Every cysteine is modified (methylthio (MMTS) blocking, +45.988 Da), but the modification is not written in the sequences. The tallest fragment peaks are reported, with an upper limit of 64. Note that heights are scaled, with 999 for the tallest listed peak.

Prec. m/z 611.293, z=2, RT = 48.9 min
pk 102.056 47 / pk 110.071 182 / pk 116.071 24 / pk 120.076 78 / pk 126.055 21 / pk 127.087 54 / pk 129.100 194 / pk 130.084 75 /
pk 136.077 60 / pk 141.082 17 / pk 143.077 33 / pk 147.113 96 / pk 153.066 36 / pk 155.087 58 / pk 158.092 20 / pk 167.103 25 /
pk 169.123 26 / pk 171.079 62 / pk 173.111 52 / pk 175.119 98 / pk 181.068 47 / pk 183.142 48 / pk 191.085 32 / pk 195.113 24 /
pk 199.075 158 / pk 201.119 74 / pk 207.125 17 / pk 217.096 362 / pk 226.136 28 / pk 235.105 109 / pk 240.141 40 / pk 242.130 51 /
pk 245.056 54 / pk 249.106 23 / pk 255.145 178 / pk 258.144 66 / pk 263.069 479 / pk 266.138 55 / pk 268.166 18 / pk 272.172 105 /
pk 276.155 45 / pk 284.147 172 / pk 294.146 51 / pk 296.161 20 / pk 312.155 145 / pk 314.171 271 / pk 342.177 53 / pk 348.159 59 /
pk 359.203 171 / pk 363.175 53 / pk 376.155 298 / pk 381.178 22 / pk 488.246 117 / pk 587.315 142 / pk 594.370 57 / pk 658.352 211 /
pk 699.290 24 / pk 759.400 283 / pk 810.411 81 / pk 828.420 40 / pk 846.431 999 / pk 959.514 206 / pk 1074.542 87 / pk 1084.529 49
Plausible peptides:
1. M(+15.99)DISTAVESPR (confidence 99%)
Modifications: oxidation on M1; Monoisotopic mass: 1220.5707 Da; Intensity explained: 55%; Bonds covered: 10 of 10; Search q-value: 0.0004; Protein: Glutathione hydrolase proenzyme (ggt, Q29XW9); Position in protein: 483-493; Organism: Campylobacter jejuni; Residues whose order the peaks leave open: none
Ions assigned: 102.056 E immonium, 158.092 y1-NH3, 175.119 y1, 245.056 b2-H2O, 255.145 y2-NH3, 263.069 b2, 272.172 y2, 312.155 b3-CH4SO, 342.177 y3-NH3, 348.159 a3, 359.203 y3, 376.155 b3, 488.246 y4, 587.315 y5, 658.352 y6, 759.400 y7, 828.420 y8-H2O, 846.431 y8, 959.514 y9, 1074.542 y10

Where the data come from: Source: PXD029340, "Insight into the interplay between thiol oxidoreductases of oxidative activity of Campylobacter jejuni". Taxonomy: Campylobacter jejuni subsp. jejuni 81116. The study characterises the oxidative Dsb disulfide-bond system of Campylobacter jejuni, combining structural and biochemical work on two monomeric DsbA proteins. Comparative proteomics of periplasmic extracts compared wild-type cells with a double mutant lacking DsbA1 and C8J_1298, with three biological replicates each, to identify Dsb substrates. Conditions of this sample: strain: 81116; genome: CP000814; material: cells; extract: periplasmic proteins (osmotic shock, TCA precipitation); medium: BHI with 5% fetal bovine serum; time: 16-18 h; setting: microaerobic, 37 °C. The enzyme used for digestion was trypsin. These spectra were measured on Q Exactive.